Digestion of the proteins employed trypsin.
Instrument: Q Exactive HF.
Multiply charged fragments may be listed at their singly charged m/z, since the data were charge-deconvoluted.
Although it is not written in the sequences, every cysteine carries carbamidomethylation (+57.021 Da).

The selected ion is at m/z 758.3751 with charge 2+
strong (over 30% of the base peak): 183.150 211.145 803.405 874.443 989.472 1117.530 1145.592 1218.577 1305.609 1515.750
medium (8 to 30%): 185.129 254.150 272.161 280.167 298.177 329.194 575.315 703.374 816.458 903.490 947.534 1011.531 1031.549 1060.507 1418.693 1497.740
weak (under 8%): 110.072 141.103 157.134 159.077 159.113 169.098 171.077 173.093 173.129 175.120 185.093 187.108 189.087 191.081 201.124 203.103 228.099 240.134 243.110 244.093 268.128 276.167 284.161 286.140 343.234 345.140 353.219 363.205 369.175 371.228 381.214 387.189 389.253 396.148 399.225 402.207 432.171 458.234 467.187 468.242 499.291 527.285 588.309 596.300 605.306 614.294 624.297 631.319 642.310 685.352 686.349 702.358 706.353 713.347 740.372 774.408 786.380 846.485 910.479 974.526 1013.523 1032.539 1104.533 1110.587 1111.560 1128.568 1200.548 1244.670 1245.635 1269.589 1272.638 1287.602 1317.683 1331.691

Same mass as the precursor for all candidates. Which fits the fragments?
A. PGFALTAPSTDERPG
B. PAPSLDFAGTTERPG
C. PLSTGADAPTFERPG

Choice C, PLSTGADAPTFERPG. b and y ions matched: 4 for A, 6 for B and 20 for C.

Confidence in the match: 0.99
Fragment matches:
  173.093 y(2)
  329.194 y(3)
  458.234 y(4)
  605.306 y(5)
  706.353 y(6)
  803.405 y(7)
  402.207 y(7)++
  874.443 y(8)
  989.472 y(9)
  1060.507 y(10)
  1117.530 y(11)
  1218.577 y(12)
  1305.609 y(13)
  1418.693 y(14)
  211.145 b(2)
  298.177 b(3)
  399.225 b(4)
  527.285 b(6)
  642.310 b(7)
  713.347 b(8)
  786.380 y(7)-NH3
  1287.602 y(13)-H2O
  280.167 b(3)-H2O
  381.214 b(4)-H2O
  624.297 b(7)-H2O
  183.150 a(2)
  371.228 a(4)
  499.291 a(6)
  685.352 a(8)
  1515.750 parent
  141.103 AP-CO internal
  159.077 TG internal
  169.098 AP internal
  171.077 ST-H2O internal
  173.129 LS-CO internal
  189.087 ST internal
  201.124 LS internal
  244.093 GAD internal
  345.140 TGAD internal
  631.319 PTFER internal